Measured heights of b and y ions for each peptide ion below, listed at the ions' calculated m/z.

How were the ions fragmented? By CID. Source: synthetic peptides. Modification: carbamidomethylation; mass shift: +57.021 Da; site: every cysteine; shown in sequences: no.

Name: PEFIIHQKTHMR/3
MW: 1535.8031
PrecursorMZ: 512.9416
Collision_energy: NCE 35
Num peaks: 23
175.119 20 y1
227.103 100 b2
369.203 20 b6 2+
374.171 50 b3
400.713 30 y6 2+
433.232 50 b7 2+
443.218 30 y3
469.243 110 y7 2+
487.255 50 b4
497.279 60 b8 2+
525.785 100 y8 2+
544.266 80 y4
547.803 10 b9 2+
582.327 140 y9 2+
600.339 30 b5
616.333 10 b10 2+
655.861 999 y10 2+
672.361 60 y5
681.853 20 b11 2+
720.382 350 y11 2+
737.398 40 b6
800.420 40 y6
937.478 10 y7

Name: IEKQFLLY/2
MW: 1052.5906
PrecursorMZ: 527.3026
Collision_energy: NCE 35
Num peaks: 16
182.081 759 y1
243.134 300 b2
295.165 460 y2
371.229 80 b3
380.224 100 b6 2+
408.249 60 y3
436.766 529 b7 2+
470.761 10 y7 2+
499.287 110 b4
555.318 50 y4
646.356 110 b5
683.376 60 y5
759.440 719 b6
811.471 849 y6
872.524 999 b7
940.514 90 y7

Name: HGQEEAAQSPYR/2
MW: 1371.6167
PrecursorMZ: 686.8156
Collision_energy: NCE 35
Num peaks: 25
195.088 90 b2
323.146 80 b3
338.182 20 y2
426.186 30 b8 2+
435.235 300 y3
452.189 230 b4
461.225 20 y8 2+
522.267 599 y4
525.746 10 y9 2+
581.231 440 b5
599.760 10 b11 2+
618.286 70 y11 2+
650.326 390 y5
652.269 200 b6
721.363 430 y6
723.306 190 b7
792.400 609 y7
851.364 300 b8
921.442 629 y8
938.396 210 b9
1035.449 10 b10
1050.485 679 y9
1178.544 739 y10
1198.512 70 b11
1235.565 999 y11

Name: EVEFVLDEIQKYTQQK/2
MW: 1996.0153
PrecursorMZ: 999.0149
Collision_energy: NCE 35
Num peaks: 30
358.161 190 b3
504.278 380 y4
505.229 238 b4
583.314 95 y9 2+
604.298 380 b5
667.341 619 y5
697.370 143 y11 2+
717.382 143 b6
746.904 333 y12 2+
795.436 666 y6
797.904 95 b13 2+
820.438 856 y13 2+
832.409 380 b7
884.959 238 y14 2+
923.495 666 y7
925.962 190 b15 2+
934.494 285 y15 2+
961.451 380 b8
1036.579 380 y8
1074.535 238 b9
1165.621 904 y9
1202.594 143 b10
1280.648 714 y10
1330.689 95 b11
1393.732 999 y11
1492.801 380 y12
1493.752 523 b12
1594.800 190 b13
1722.859 238 b14
1850.917 48 b15

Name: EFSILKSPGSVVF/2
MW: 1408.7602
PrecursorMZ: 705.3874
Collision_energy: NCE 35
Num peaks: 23
265.155 170 y2
277.118 40 b2
364.150 40 b3
451.255 20 y4
477.234 70 b4
508.277 30 y5
523.816 20 y10 2+
567.332 20 y11 2+
573.314 839 b11 2+
590.318 170 b5
605.329 460 y6
622.848 999 b12 2+
692.361 200 y7
718.413 70 b6
805.445 300 b7
820.456 519 y8
902.498 40 b8
933.540 519 y9
959.520 30 b9
1046.625 110 y10
1133.656 120 y11
1145.620 480 b11
1244.688 40 b12

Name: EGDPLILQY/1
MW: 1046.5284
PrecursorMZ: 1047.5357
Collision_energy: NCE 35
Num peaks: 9
423.224 20 y3
512.235 50 b5
536.308 40 y4
625.319 609 b6
738.403 759 b7
746.445 280 y6
861.472 20 y7
866.462 999 b8
918.493 100 y8

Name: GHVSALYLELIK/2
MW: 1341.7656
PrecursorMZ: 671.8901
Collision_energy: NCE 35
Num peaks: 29
195.088 90 b2
260.197 40 y2
283.158 20 b6 2+
294.156 220 b3
373.281 60 y3
381.188 60 b4
389.739 10 y6 2+
446.281 20 y7 2+
452.225 90 b5
481.800 10 y8 2+
485.753 50 b9 2+
502.324 80 y4
525.316 30 y9 2+
542.295 50 b10 2+
565.309 170 b6
574.850 20 y10 2+
598.837 70 b11 2+
615.408 250 y5
643.379 999 y11 2+
728.373 90 b7
778.471 270 y6
841.457 130 b8
891.555 240 y7
962.592 190 y8
970.499 90 b9
1049.624 719 y9
1083.583 80 b10
1148.693 480 y10
1196.667 120 b11